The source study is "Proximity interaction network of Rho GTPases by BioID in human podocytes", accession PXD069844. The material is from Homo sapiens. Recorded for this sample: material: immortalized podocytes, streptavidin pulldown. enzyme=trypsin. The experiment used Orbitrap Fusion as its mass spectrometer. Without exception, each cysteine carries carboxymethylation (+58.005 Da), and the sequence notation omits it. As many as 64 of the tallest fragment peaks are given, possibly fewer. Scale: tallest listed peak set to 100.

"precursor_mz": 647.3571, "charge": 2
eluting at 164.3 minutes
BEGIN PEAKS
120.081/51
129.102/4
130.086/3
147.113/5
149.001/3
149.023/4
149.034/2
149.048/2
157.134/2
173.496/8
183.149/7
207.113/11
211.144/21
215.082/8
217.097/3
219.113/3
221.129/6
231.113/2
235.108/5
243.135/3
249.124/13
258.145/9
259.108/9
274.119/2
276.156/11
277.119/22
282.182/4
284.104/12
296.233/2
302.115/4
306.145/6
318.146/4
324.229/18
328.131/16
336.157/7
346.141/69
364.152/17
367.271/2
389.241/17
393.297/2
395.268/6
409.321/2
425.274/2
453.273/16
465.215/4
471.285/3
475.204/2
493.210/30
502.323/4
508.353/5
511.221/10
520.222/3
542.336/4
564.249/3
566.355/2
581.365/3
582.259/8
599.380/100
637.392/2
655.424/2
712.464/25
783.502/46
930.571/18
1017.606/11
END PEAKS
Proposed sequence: (fo)-TFSFAIPLIEK (0.90)
PTMs: formylation on the N-terminus
Calculated mass: 1292.7016 Da
Precursor mass error: -1.5 ppm
Share of listed intensity explained: 84%
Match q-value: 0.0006
Taxon: Homo sapiens
Order not shown by the fragments: T1-F2
Assigned peaks: y5+ at 599.380 | b3-H2O+ at 346.141 | immonium F at 120.081 | y7+ at 783.502 | b4-H2O+ at 493.210 | y6+ at 712.464 | b2+ at 277.119 | IP internal at 211.144 | y8+ at 930.571 | IPL internal at 324.229 | b3+ at 364.152 | y3+ at 389.241 | PLIE internal at 453.273 | a2+ at 249.124 | y9+ at 1017.606 | FS-CO internal at 207.113 | y2+ at 276.156 | b4+ at 511.221 | y2-H2O+ at 258.145 | b2-H2O+ at 259.108 | b5+ at 582.259 | a3+ at 336.157 | IP-CO internal at 183.149 | AIPL internal at 395.268 | SFA internal at 306.145 | y1+ at 147.113 | FS internal at 235.108 | y4+ at 502.323 | y1-H2O+ at 129.102 | AIP internal at 282.182 | y5-H2O+ at 581.365 | FA internal at 219.113 | FS-H2O internal at 217.097 | y1-NH3+ at 130.086 | IE internal at 243.135 | b5-H2O+ at 564.249